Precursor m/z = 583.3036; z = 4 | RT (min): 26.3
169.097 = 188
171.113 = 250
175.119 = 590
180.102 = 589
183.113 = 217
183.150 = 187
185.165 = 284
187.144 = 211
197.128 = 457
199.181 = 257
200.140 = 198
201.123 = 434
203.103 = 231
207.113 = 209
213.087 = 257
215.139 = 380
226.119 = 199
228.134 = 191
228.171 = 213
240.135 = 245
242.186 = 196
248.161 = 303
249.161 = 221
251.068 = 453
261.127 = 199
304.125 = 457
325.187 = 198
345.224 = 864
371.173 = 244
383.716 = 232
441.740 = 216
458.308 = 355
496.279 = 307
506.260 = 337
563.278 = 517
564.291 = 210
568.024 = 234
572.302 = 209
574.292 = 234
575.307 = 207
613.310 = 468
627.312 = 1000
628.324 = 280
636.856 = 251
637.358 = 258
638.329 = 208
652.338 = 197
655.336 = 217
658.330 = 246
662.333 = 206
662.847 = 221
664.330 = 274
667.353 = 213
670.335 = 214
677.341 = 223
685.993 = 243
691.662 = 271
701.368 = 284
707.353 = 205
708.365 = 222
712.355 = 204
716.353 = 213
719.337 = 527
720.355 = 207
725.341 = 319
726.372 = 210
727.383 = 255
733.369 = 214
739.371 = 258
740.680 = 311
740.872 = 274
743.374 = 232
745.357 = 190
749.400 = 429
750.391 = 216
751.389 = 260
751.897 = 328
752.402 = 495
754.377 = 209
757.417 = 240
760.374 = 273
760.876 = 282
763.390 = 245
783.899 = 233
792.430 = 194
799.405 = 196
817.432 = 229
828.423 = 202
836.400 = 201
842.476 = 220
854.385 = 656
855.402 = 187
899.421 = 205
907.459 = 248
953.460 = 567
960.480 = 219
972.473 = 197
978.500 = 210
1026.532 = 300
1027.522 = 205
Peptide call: RRGHVFEENQVAGTPMFQVK
Conf.: high, 90%
Next best: none
Theoretical neutral mass: 2329.1750 Da
Precursor error: +4.4 ppm
Matched intensity: 16%
Bonds covered: 9 of 19
Fragment ions: 228.171 y2-H2O; 441.740 b7^2; 506.260 b8^2; 563.278 b9^2; 627.312 b10^2; 652.338 y5; 712.355 b12^2; 716.353 y13-NH3^2; 740.872 b13^2; 749.400 y6; 907.459 y8; 960.480 y9-H2O; 972.473 y17-NH3^2; 978.500 y9

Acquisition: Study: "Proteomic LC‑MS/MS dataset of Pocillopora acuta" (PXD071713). Taxon: Pocillopora acuta. Recorded for this sample: material: whole larvae (pool of 10); time: planula larva. The digestion used trypsin. Fragment spectra were generated by HCD and measured on Q Exactive HF.